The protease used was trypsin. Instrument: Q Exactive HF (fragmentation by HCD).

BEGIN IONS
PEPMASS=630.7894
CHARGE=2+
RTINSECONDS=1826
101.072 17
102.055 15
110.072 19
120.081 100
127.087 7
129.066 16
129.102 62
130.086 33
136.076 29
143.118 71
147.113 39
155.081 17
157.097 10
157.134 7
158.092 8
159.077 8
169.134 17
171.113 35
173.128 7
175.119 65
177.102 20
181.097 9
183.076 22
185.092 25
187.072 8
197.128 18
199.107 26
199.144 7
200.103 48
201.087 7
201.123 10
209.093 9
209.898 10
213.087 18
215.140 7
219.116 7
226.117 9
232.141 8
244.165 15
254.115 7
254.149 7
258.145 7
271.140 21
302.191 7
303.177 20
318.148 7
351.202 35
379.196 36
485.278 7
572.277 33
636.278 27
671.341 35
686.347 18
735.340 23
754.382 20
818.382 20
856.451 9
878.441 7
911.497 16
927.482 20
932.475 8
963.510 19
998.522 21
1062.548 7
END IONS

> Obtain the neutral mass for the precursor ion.
1259.564 Da, from (m/z − 1.00728) × 2.

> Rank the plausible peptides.
(-17.03)-QPGIM(+15.99)VGM(+15.99)EQR
P(correct): 0.99

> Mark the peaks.
- Q immonium, 101.072
- E immonium, 102.055
- y1-NH3, 158.092
- y1, 175.119
- a2, 181.097
- b2, 209.093
- y2, 303.177
- a4, 351.202
- b4, 379.196
- y5-CH4SO, 572.277
- y5, 636.278
- y6-CH4SO, 671.341
- y6, 735.340
- y7-CH4SO, 818.382

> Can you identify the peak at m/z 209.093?
m/z 209.093: b2, the first 2 residues (QP), charge 1+.

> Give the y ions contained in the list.
y1, y2, y5 and y6.

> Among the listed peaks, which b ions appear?
b2 and b4.